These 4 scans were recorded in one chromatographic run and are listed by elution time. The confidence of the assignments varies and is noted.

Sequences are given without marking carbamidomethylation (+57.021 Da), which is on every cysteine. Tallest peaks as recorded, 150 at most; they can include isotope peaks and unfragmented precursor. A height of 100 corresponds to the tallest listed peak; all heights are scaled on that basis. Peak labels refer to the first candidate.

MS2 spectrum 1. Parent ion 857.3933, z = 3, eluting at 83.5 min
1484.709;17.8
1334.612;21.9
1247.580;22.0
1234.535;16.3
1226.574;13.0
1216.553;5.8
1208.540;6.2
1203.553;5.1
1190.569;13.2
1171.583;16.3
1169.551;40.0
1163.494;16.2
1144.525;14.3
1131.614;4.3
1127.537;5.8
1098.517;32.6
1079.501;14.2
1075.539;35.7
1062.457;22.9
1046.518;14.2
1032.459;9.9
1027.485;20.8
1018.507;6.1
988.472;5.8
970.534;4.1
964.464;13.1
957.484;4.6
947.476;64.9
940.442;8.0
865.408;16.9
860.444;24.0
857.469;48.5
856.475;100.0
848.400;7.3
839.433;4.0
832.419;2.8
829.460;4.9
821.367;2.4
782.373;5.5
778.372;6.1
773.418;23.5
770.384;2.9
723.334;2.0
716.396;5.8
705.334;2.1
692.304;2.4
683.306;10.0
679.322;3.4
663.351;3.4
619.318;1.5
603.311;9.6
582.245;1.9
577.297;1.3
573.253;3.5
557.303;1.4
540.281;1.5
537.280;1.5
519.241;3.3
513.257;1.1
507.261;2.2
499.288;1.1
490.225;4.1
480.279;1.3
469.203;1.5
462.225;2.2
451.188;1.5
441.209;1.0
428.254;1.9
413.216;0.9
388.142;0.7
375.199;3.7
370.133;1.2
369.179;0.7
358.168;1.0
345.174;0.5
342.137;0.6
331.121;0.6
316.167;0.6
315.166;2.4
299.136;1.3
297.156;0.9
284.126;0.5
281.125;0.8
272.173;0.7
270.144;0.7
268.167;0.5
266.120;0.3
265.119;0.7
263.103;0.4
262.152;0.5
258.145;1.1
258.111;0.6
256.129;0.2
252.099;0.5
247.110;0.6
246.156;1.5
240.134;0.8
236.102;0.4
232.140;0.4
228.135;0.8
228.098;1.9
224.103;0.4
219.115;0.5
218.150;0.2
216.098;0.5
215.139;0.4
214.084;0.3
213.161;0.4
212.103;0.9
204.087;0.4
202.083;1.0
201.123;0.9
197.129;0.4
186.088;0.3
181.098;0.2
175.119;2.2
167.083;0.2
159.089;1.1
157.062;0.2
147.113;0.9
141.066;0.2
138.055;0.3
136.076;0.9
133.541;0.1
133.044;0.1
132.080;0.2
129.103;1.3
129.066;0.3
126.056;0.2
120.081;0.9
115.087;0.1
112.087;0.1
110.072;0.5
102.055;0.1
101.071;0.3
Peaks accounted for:
175.119,y1
246.156,y2
375.199,y3
490.225,y4
603.311,y5
716.396,y6
773.418,y7
860.444,y8
947.476,y9
1018.507,y10
1075.539,y11
1190.569,y12
1247.580,y13
1334.612,y14
1062.457,b9
1163.494,b10
582.245,b10^2
1234.535,b11
358.168,y3-17
573.253,b10-18^2
129.066,int GA
186.088,int GQ
216.098,int ASG
240.134,int SGL-18
258.145,int SGL
263.103,int DF
345.174,int SSGL
101.071,immonium Q
102.055,immonium E
112.087,immonium R-17
120.081,immonium F
Best hit: LGQDRDFDDTASGDGASSGLLDEAR isolated at M+2 (99%)
Matched intensity: 36%
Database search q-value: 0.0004

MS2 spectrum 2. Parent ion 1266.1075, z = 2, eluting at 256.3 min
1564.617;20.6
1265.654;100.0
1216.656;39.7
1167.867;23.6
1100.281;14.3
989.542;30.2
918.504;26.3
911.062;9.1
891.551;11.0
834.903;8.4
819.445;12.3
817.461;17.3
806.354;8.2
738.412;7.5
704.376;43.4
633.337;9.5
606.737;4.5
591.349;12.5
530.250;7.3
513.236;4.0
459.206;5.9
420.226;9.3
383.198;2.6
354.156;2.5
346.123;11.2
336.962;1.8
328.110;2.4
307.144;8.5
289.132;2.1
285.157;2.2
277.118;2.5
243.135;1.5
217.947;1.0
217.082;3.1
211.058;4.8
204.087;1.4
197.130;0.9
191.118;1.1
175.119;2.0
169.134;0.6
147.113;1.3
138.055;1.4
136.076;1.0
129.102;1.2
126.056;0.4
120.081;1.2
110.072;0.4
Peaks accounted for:
147.113,y1
307.144,y2
420.226,y3
633.337,y5
704.376,y6
817.461,y7
918.504,y8
989.542,y9
1216.656,y12
217.082,b2
346.123,b3
459.206,b4
530.250,b5
806.354,b7
129.102,y1-18
289.132,y2-18
328.110,b3-18
243.135,int EL
277.118,int FE
285.157,int ANV
120.081,immonium F
136.076,immonium Y
Best hit: SEELAFEYCNAGGIATIANVICK isolated at M+1 (98%)
Matched intensity: 49%
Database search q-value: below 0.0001

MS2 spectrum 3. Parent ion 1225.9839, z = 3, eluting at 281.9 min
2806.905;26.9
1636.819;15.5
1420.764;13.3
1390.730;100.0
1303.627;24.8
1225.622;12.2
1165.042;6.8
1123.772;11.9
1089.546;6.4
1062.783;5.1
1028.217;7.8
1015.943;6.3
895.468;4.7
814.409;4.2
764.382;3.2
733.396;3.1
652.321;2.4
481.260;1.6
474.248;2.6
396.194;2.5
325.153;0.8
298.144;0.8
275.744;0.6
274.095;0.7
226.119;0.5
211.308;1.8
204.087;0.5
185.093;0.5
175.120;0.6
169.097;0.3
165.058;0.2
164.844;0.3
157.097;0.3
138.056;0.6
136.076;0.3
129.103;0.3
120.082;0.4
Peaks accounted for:
175.120,y1
474.248,y4
1303.627,y12
652.321,y12^2
1636.819,y15
1390.730,y26^2
185.093,b2
764.382,b9-18
157.097,a2
169.097,int PA
120.082,immonium F
Best hit: SPAPASASLLPPAEPLQLALNPVHPNVFVTGDNQGR isolated at M+1 (60%); else another sequence or form (40%)

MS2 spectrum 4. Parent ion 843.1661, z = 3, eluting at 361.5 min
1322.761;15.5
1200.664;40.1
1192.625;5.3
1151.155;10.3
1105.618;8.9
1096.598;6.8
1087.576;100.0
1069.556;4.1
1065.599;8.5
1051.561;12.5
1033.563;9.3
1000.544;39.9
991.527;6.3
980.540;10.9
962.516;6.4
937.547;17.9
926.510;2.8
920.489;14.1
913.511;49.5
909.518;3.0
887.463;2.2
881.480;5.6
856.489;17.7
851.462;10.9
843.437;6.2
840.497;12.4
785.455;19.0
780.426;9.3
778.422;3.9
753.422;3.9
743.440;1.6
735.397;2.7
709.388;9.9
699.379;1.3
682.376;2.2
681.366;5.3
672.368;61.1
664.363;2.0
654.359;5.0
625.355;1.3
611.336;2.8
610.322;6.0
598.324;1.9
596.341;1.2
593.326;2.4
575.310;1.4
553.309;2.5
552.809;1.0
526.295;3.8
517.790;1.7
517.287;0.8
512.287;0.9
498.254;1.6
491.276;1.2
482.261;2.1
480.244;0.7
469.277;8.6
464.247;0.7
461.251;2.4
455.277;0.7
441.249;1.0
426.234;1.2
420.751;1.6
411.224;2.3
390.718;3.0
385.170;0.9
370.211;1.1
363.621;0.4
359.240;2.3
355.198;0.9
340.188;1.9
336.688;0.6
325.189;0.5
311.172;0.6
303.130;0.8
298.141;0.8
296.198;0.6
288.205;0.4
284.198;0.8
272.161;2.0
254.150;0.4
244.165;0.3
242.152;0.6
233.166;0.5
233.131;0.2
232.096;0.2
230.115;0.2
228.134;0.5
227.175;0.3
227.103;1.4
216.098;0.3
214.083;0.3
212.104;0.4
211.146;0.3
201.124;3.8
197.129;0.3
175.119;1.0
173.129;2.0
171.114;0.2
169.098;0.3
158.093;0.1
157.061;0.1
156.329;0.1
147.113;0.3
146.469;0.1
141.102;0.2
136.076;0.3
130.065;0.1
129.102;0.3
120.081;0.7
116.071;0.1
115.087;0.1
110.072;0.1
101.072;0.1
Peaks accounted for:
175.119,y1
288.205,y2
743.440,y7
840.497,y8
420.751,y8^2
937.547,y9
469.277,y9^2
1065.599,y20^2
227.175,b2
284.198,b3
1322.761,b12
158.093,y1-17
Best hit: LLGIEALLDRLDVPAPPSASPLLR isolated at M+1 (75%); else another sequence or form (25%)

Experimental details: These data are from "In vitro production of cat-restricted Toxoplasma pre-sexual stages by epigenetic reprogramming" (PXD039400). The study's record names Homo sapiens and Toxoplasma gondii RH. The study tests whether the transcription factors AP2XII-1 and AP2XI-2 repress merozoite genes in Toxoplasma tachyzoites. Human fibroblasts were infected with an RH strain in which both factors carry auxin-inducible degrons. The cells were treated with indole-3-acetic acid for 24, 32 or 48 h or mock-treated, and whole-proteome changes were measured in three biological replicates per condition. Digestion: trypsin. Instrument | Q Exactive HF.